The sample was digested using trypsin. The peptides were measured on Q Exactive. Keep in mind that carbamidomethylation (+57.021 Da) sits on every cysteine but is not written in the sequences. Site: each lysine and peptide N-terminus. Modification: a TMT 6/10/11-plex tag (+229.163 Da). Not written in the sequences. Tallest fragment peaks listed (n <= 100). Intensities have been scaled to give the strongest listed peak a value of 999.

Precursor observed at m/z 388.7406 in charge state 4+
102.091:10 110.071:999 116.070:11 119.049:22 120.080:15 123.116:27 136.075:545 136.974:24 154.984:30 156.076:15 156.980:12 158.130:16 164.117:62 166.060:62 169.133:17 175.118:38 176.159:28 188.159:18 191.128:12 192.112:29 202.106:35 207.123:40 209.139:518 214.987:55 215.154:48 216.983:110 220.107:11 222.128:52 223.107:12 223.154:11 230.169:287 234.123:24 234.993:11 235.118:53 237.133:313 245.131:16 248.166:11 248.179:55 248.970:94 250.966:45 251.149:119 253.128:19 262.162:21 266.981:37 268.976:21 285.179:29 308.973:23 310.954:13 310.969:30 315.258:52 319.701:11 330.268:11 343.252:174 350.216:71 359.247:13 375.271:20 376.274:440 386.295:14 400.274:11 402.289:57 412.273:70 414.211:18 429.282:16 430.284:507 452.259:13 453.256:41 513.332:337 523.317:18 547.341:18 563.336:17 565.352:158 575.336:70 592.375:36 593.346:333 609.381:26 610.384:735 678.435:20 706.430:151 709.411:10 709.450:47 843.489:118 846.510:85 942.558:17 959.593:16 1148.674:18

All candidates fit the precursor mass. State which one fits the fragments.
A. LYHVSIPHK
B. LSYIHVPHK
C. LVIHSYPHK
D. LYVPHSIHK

B (LSYIHVPHK). How many b and y ions match? 5 for A, 12 for B, 5 for C and 3 for D.

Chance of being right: 99%
Annotated peaks: {"110.071": "imm. H", "610.384": "y3", "136.075": "imm. Y", "209.139": "internal HV-CO", "430.284": "b2", "376.274": "y1", "513.332": "y2", "593.346": "b3", "237.133": "internal HV", "230.169": "intact tag", "343.252": "b1", "565.352": "a3", "706.430": "b4", "251.149": "internal IH", "843.489": "b5", "846.510": "y5", "350.216": "internal IHV", "412.273": "b2-H2O", "575.336": "b3-H2O", "402.289": "a2", "235.118": "internal PH", "315.258": "a1", "709.450": "y4", "207.123": "internal PH-CO", "592.375": "y3-H2O", "678.435": "a4", "414.211": "internal YIH", "942.558": "b6", "959.593": "y6", "359.247": "y1-NH3", "223.154": "internal IH-CO"}